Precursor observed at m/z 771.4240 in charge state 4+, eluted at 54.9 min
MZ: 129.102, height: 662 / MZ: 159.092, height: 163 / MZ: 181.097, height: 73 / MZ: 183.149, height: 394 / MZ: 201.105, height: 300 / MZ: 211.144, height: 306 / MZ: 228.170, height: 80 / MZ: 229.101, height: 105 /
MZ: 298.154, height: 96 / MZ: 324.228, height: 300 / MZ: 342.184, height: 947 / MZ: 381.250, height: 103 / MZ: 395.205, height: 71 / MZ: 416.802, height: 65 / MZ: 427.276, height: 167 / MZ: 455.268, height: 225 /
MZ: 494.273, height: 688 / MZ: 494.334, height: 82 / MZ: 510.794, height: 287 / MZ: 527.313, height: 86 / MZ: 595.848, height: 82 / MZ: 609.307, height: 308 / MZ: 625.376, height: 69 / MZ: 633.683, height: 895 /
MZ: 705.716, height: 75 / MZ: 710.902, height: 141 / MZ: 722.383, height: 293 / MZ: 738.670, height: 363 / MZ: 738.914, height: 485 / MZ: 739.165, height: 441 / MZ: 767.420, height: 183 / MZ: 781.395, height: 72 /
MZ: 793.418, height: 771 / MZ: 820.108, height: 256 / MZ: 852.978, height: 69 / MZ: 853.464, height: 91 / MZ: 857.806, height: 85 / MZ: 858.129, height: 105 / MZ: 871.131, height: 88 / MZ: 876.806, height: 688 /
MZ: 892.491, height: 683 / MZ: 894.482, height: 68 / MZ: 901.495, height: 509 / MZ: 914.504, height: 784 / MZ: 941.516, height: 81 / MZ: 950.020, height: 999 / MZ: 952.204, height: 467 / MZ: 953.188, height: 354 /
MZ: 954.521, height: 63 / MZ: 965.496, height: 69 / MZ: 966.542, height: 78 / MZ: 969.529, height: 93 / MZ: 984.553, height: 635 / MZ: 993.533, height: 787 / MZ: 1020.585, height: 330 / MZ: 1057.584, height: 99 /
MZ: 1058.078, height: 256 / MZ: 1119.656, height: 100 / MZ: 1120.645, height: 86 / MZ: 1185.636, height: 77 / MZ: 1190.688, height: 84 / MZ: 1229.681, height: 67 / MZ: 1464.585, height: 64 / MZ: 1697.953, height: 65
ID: MPILGLGTWKSPPGQVTEAVKVAIDVGYR
Estimated confidence: 0.99
Other candidates: n/a
Calculated monoisotopic mass: 3081.6685 Da; Protein match: Aldo-keto reductase family 1 member B1 (AKR1B1, P15121); Protein positions: 13-41; Organism: Homo sapiens; Precursor neutral mass: 3081.667 Da
Assignments: {"950.020": "y_18²⁺", "342.184": "b_3", "633.683": "y_18³⁺", "993.533": "y_19²⁺", "914.504": "y_26³⁺", "793.418": "y_7", "494.273": "y_4", "876.806": "y_25³⁺", "892.491": "y_8", "984.553": "y_28³⁺", "901.495": "y_17²⁺", "738.914": "y_28⁴⁺ M+1", "952.204": "y_27³⁺", "739.165": "y_28⁴⁺ M+2", "183.149": "int PI-CO", "738.670": "y_28⁴⁺", "1020.585": "y_9", "609.307": "y_5", "211.144": "int PI", "201.105": "a_2", "324.228": "int PIL", "722.383": "y_6", "510.794": "y_9²⁺", "820.108": "y_23³⁺", "455.268": "b_4", "767.420": "y_21³⁺", "427.276": "a_4", "159.092": "imm. W", "710.902": "y_13²⁺", "229.101": "b_2", "381.250": "int PILG", "1119.656": "y_10", "1057.584": "y_20²⁺", "969.529": "b_9", "857.806": "y_24³⁺", "1190.688": "y_11", "595.848": "y_11²⁺", "494.334": "int PILGL", "941.516": "y_18-NH3²⁺", "228.170": "int VK", "395.205": "y_3", "625.376": "b_6", "852.978": "y_16²⁺"}

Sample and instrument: Sample organism: Homo sapiens. Peptides were generated by digestion with trypsin. Fragmentation mode: HCD.